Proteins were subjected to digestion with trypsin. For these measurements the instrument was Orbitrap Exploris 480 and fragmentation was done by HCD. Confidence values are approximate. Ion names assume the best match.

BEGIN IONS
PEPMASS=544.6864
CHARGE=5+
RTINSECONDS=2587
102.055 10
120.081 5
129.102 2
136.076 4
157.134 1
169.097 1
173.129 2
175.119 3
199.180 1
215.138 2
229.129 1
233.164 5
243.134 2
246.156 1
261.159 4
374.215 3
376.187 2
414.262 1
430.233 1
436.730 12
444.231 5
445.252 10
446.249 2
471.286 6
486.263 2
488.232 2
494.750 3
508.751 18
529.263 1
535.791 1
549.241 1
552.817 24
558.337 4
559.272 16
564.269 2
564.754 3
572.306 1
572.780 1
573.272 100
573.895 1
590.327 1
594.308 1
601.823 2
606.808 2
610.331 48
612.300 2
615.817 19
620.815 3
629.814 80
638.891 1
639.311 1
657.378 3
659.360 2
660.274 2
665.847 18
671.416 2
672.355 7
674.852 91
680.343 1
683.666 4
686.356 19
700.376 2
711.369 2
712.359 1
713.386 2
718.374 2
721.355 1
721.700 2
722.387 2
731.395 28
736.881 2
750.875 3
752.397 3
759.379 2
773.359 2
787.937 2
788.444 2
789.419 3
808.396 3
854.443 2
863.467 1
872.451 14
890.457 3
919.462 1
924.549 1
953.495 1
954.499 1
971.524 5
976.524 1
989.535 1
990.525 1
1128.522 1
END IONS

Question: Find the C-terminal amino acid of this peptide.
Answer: Arginine, symbol R.

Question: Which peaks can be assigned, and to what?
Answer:
175.119 → y1
246.156 → y2
374.215 → y3
445.252 → y4
558.337 → y5
671.416 → y6
414.262 → y7(2+)
471.286 → y8(2+)
552.817 → y9(2+)
610.331 → y10(2+)
674.852 → y11(2+)
731.395 → y12(2+)
787.937 → y13(2+)
444.231 → b7(2+)
508.751 → b8(2+)
573.272 → b9(2+)
629.814 → b10(2+)
686.356 → b11(2+)
750.875 → b12(2+)
808.396 → b13(2+)
683.666 → b16(3+)
721.355 → b17(3+)
229.129 → y2-NH3
601.823 → y10-NH3(2+)
665.847 → y11-H2O(2+)
722.387 → y12-H2O(2+)
120.081 → b2-NH3(2+)
564.269 → b9-H2O(2+)
564.754 → b9-NH3(2+)
215.138 → int EL-CO
243.134 → int EL
549.241 → int DYNR
102.055 → E immonium
136.076 → Y immonium
788.444 → y13(2+)+i

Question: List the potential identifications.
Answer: RVNERTMEELLEDYNRLIAQAR, probability 99%